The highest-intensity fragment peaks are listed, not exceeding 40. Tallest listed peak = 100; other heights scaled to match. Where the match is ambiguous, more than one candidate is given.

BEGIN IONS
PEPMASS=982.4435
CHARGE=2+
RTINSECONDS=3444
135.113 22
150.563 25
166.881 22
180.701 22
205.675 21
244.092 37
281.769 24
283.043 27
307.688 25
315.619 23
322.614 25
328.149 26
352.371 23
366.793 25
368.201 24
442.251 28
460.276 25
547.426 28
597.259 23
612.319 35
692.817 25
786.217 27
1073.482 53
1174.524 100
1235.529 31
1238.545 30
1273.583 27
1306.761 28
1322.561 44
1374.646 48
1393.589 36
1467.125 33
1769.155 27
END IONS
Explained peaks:
y(5)	612.319
y(9)	1073.482
y(10)	1174.524
y(11)	1273.583
y(12)	1374.646
int(PTE)	328.149
Peptide call: DFPTETVTTC(+57.02)EANSVHR
Confidence: high
Elemental formula: C81H126N24O31S
Calculated mass: 1962.8742 Da
Share of listed intensity explained: 28%
Bond coverage: 5 of 16
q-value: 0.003
Observed mass: 1962.872 Da
Cleavage: one end was not made by the enzyme

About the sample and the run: Sample source (organism): Sparus aurata. Sample conditions: material: liver; trial: net handling; time: 45 days. Proteolysis: trypsin. These spectra were measured on Q Exactive.